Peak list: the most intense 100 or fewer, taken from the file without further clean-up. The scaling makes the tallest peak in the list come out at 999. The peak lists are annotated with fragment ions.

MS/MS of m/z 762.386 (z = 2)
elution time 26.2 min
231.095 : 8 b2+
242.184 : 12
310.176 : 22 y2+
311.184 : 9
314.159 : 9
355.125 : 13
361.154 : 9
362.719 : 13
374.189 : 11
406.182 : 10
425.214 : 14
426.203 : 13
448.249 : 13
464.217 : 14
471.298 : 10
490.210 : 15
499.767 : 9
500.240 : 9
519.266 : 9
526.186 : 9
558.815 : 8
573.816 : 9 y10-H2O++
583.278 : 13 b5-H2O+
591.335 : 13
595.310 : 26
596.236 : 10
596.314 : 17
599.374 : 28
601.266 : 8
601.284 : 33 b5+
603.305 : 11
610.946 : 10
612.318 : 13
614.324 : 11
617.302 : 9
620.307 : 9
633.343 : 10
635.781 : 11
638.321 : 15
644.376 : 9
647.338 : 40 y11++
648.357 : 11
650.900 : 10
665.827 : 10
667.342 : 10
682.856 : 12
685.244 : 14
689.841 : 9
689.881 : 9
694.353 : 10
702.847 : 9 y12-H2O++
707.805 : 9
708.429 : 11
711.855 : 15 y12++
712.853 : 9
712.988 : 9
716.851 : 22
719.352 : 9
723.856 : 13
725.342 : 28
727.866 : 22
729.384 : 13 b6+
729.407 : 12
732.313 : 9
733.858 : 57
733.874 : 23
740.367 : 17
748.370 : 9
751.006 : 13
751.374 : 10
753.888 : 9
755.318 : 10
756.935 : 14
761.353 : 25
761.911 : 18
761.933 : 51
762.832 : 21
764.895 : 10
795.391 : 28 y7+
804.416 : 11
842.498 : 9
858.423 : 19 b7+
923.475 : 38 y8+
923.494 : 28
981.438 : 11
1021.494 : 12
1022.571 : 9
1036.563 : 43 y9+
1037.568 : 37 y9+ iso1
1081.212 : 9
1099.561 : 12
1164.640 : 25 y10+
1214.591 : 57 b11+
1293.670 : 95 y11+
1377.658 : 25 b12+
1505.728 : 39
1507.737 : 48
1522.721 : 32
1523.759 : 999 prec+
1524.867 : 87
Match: TEEQLKEEGVAYK
Match confidence: 99%
Modified residues: none | Explained intensity: 55% | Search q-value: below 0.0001 | Source protein: Dihydrolipoyl dehydrogenase (lpdA, A0A3M7TIV1) | Protein positions: 363-375 | Taxon: Chryseobacterium nematophagum | Observed mass: 1522.757 Da

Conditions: Origin (species): Chryseobacterium nematophagum. The sample: material: culture supernatant (secreted proteins); time: overnight culture; extract: TCA precipitation. The digestion used trypsin. Run on timsTOF HT.